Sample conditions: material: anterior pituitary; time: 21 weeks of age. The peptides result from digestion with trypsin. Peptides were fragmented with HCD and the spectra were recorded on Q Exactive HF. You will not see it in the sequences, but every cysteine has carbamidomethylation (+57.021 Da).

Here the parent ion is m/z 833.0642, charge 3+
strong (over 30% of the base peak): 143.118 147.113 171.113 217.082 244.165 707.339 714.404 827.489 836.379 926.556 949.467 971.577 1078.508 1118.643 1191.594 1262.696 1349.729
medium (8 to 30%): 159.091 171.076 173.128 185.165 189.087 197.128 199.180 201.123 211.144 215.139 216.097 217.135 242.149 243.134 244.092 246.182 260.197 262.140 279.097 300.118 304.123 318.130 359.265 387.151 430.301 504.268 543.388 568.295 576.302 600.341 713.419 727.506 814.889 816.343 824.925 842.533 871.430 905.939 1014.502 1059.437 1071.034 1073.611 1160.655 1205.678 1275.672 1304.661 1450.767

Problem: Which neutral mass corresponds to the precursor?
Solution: A neutral mass of 2496.171 Da follows from (m/z − 1.00728) × 3.

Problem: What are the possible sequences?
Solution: KPSDSWDQDYDSFVLPLLEDK (very strong)

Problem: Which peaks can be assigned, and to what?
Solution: 147.113 (y1), 159.091 (imm(W)), 262.140 (y2), 300.118 (internal PSD), 387.151 (internal PSDS), 504.268 (y4), 568.295 (internal PLLED), 714.404 (y6), 827.489 (y7), 926.556 (y8), 1059.437 (b9), 1160.655 (y10), 1275.672 (y11)

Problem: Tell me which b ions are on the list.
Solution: b9.

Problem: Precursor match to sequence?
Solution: Error +0.4 ppm vs. calculated m/z 833.0638.

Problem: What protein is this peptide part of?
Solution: Twinfilin-1 (TWF1, Q56JV6), residues 44 to 64.

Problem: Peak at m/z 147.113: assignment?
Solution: The identity of the m/z 147.113 peak is y1: the last residue (K), charge 1+.